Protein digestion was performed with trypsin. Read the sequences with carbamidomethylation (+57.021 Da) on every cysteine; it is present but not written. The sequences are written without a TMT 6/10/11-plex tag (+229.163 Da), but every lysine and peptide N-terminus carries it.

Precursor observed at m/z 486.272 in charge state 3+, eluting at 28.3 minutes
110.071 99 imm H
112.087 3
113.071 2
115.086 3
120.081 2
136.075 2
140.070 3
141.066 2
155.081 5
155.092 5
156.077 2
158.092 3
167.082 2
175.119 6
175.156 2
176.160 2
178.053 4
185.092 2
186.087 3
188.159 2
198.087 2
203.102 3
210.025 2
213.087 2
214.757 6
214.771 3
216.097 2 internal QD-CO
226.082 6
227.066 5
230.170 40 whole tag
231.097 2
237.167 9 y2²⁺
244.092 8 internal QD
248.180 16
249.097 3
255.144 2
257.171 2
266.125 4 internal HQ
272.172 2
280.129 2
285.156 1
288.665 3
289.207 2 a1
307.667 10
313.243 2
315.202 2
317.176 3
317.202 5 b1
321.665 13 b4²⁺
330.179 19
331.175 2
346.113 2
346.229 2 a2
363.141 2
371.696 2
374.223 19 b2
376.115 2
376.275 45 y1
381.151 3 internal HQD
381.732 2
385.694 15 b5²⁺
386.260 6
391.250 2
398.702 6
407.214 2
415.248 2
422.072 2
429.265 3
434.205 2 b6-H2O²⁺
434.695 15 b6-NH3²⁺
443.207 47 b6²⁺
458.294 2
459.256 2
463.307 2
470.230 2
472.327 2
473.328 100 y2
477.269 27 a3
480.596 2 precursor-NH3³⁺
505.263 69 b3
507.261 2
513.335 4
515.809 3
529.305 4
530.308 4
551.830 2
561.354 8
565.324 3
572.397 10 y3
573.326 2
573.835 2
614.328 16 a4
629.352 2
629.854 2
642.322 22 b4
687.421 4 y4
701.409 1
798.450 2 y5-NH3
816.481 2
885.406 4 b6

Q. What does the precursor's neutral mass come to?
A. It comes to 1455.794 Da, via (m/z − 1.00728) × 3.

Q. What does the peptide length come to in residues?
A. The peptide is 9 residues long.

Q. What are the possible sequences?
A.
  SGMHQDVPK (99%)

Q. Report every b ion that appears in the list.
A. b1, b2, b3, b4, b5 and b6.